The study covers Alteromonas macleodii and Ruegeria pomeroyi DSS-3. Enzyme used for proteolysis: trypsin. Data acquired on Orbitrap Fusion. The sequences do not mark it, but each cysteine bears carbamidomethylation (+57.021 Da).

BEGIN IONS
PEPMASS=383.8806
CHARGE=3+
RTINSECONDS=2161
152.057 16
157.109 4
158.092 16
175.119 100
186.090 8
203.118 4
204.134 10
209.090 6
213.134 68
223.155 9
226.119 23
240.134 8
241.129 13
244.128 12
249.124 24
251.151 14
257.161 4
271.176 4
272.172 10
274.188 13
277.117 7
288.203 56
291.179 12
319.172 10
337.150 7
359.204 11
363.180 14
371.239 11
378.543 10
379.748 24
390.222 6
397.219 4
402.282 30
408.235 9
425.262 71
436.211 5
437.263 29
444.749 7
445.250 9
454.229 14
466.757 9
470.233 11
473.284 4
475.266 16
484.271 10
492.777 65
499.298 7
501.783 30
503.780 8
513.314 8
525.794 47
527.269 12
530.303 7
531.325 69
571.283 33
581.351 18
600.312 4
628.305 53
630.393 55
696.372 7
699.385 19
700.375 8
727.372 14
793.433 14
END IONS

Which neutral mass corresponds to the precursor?
The neutral mass is 1148.620 Da, from (m/z − 1.00728) × 3.

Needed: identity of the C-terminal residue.
That is arginine (R).

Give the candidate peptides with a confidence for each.
FEDKVEKVR [99%]

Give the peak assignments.
y1 (175.119); y2 (274.188); y3 (402.282); y4 (531.325); y5 (630.393); y6 2+ (379.748); y7 2+ (437.263); y8 2+ (501.783); b2 (277.117); y1-H2O (157.109); y1-NH3 (158.092); y2-NH3 (257.161); y4-H2O (513.314); y6-NH3 2+ (371.239); y8-H2O 2+ (492.777); a2 (249.124)
Apparently also in the isolation window: TTRPDGVHLR [z=3] - y2 (288.203); b3 (359.204); y3 (425.262); b5 (571.283); y5 (581.351); b6 (628.305); b7 (727.372); y7 (793.433)